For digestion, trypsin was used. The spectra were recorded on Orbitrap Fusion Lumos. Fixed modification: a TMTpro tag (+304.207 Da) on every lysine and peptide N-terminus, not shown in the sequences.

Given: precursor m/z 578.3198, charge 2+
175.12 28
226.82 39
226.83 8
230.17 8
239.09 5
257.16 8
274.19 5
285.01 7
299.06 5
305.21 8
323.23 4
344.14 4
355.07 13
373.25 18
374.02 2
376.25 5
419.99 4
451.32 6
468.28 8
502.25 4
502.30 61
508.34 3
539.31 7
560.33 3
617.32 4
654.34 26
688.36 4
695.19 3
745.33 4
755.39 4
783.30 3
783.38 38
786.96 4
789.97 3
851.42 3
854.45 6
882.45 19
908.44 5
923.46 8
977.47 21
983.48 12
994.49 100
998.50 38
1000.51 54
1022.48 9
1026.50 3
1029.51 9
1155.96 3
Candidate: YADEVVR
Estimated confidence: 0.99
Modifications: only the fixed ones; Calculated monoisotopic mass: 1154.6256 Da; Intensity explained: 38%; Bond coverage: 6 of 6; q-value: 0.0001; Neutral mass: 1154.625 Da; Residues the ladder does not order: none
Explained peaks:
175.12 28 y(1)
226.82 39 ?
226.83 8 ?
230.17 8 ?
239.09 5 ?
257.16 8 y(2)-NH3
274.19 5 y(2)
285.01 7 ?
299.06 5 ?
305.21 8 tag ion
323.23 4 ?
344.14 4 int DEV
355.07 13 ?
373.25 18 y(3)
374.02 2 ?
376.25 5 ?
419.99 4 ?
451.32 6 ?
468.28 8 b(1)
502.25 4 ?
502.30 61 y(4)
508.34 3 ?
539.31 7 b(2)
560.33 3 ?
617.32 4 y(5)
654.34 26 b(3)
688.36 4 y(6)
695.19 3 ?
745.33 4 ?
755.39 4 a(4)
783.30 3 ?
783.38 38 b(4)
786.96 4 ?
789.97 3 ?
851.42 3 ?
854.45 6 a(5)
882.45 19 b(5)
908.44 5 ?
923.46 8 ?
977.47 21 ?
983.48 12 ?
994.49 100 ?
998.50 38 ?
1000.51 54 ?
1022.48 9 ?
1026.50 3 ?
1029.51 9 ?
1155.96 3 ?